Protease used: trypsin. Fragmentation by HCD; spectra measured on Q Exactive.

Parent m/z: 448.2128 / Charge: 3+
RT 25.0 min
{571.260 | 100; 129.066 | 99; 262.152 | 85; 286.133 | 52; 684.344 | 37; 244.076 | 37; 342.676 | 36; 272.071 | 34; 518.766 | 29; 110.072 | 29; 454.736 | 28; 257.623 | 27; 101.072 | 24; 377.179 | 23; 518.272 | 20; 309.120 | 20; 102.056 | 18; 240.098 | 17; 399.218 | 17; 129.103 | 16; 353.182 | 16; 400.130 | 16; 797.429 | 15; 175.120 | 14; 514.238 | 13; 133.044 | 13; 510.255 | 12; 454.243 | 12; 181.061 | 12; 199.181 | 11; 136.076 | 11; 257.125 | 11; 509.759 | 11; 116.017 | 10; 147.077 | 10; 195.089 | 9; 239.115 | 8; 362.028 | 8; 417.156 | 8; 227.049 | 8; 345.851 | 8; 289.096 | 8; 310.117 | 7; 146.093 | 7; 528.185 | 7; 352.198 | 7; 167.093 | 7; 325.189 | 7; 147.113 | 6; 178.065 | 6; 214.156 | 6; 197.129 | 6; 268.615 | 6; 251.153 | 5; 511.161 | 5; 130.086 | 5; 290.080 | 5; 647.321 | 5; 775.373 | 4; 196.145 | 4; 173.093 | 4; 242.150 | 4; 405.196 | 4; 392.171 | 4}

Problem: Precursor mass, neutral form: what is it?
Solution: Computed: 1341.617 Da. Method: (m/z − 1.00728) × 3.

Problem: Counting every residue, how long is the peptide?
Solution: 11 residues.

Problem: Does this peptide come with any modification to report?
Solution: Yes. On the peptide: carbamidomethylation on C2.

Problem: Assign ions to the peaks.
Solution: y1 +R 175.120; y2 +S 262.152; y3 +D 377.179; y4 +H 514.238; y4^2 257.623; y5 +G 571.260; y5^2 286.133; y6 +I 684.344; y6^2 342.676; y7 +L 797.429; y7^2 399.218; y10^3 +C[Carbamidomethyl]QQ 405.196; b2 +EC[Carbamidomethyl] 290.080; y8-H2O^2 454.243; y8-NH3^2 454.736; y9-H2O^2 518.272; y9-NH3^2 518.766; b2-H2O 272.071; b3-H2O 400.130; b4-H2O 528.185; a1 102.056; int(GH-CO) 167.093; int(GH) 195.089; int(QL-CO) 214.156; int(QL) 242.150; int(QQ) 257.125; int(C[Carbamidomethyl]Q) 289.096; int(GHD) 310.117; int(C[Carbamidomethyl]QQ) 417.156; imm Q 101.072; imm H 110.072; imm C(cam) 133.044

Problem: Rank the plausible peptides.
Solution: EC[Carbamidomethyl]QQLIGHDSR
Confidence: 0.99